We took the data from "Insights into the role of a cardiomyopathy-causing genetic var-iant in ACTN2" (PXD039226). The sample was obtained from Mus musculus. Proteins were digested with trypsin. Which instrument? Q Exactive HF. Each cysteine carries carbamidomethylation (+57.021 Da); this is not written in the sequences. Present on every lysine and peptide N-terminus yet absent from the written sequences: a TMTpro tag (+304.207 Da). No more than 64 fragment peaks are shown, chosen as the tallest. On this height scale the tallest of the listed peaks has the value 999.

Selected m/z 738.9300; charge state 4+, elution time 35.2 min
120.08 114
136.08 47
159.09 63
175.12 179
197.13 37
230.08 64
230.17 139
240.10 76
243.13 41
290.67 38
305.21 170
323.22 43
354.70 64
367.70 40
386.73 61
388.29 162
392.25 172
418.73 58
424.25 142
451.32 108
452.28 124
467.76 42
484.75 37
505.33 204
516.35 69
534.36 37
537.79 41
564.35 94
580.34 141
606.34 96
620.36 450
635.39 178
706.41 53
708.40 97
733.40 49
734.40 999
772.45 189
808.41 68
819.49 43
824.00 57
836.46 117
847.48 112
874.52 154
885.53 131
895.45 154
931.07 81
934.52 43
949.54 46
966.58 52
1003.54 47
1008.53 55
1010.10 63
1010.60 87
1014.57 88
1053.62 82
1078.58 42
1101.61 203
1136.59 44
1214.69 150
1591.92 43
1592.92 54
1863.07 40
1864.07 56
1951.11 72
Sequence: SIDNLSSALTKLSELHAYILR - 99%
Modified residues: only the fixed ones
Chemical formula: C120[13C]14H224N30[15N]4O39
Mass error: -1.1 ppm
Backbone bonds with an ion: 18 of 20
Precursor neutral mass: 2951.691 Da
Peak identities:
- b4, 734.40
- b3, 620.36
- b2, 505.33
- y9, 1101.61
- y6, 772.45
- y1, 175.12
- y5, 635.39
- b1, 392.25
- whole tag, 305.21
- y12++, 874.52
- y10, 1214.69
- y7, 885.53
- b5, 847.48
- y4, 564.35
- y8, 1014.57
- y15++ isotope, 1010.60
- y16++, 1053.62
- y13++, 931.07
- internal TK-H2O, 516.35
- internal DN, 230.08
- y15++, 1010.10
- y6++, 386.73
- y11++, 824.00
- a4, 706.41
- y14++, 966.58
- b7-H2O, 1003.54
- Y immonium, 136.08
- a5, 819.49
- b6, 934.52
- internal EL, 243.13
- internal TK, 534.36